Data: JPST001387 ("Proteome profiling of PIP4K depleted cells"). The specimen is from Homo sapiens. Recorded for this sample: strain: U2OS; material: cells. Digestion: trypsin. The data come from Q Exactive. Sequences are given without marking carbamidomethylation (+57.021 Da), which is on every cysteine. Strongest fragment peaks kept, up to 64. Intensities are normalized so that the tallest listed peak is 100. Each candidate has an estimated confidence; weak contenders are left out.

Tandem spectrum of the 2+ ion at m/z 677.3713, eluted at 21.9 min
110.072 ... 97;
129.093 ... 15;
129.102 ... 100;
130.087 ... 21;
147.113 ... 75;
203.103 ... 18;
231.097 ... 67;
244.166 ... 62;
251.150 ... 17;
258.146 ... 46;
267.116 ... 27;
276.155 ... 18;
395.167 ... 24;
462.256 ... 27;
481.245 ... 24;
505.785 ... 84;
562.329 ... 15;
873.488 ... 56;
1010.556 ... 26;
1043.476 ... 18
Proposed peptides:
1. TELHGQLISVEK, 99%
Calculated monoisotopic mass: 1352.7300 Da
Explained intensity: 83%
Protein: SAFB-like transcription modulator (SLTM, Q9NWH9)
Protein's organism: Homo sapiens
Neutral mass: 1352.728 Da
Residues whose order the peaks leave open: T1-E2, G5-I8, S9-V10
Identified fragments:
147.11	y1
276.16	y2
462.26	y4
873.49	y8
1010.56	y9
505.79	y9^2
562.33	y10^2
231.10	b2
481.25	b4
129.10	y1-H2O
130.09	y1-NH3
258.15	y2-H2O
203.10	a2
251.15	LH internal
110.07	immonium H